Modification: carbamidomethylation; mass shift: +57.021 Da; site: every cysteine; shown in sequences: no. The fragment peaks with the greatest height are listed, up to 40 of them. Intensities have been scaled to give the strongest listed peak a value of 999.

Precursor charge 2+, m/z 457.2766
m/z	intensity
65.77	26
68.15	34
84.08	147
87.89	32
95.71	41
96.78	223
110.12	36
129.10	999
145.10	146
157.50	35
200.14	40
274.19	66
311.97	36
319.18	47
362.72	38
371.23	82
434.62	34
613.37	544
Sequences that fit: {"KATVEPLR": "fairly high, 90%"}
Mods: none; Precursor mass error: -0.7 ppm; Protein: Ribonucleoside-diphosphate reductase subunit beta (B4122_0343, A0AAP1EAT5); Location: 290-297; Organism: Bacillus subtilis; Stretches of unproven order: K1-A2, V4-R8
Assigned peaks:
m/z 613.37: y5
m/z 200.14: b2
m/z 84.08: imm K-NH3

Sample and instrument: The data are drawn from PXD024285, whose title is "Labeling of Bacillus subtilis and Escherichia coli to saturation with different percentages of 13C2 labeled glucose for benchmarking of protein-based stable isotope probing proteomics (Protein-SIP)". The study covers Escherichia coli and Bacillus subtilis subsp. subtilis 6051-HGW. Recorded for this sample: strain: ATCC 6051; material: cells; medium: Bacillus minimal medium with glucose; treatment: glucose-2-13C labeling; dose: 0% 13C2 glucose (natural abundance). Proteolysis: trypsin. Acquisition details: instrument Q Exactive Plus, fragmentation HCD.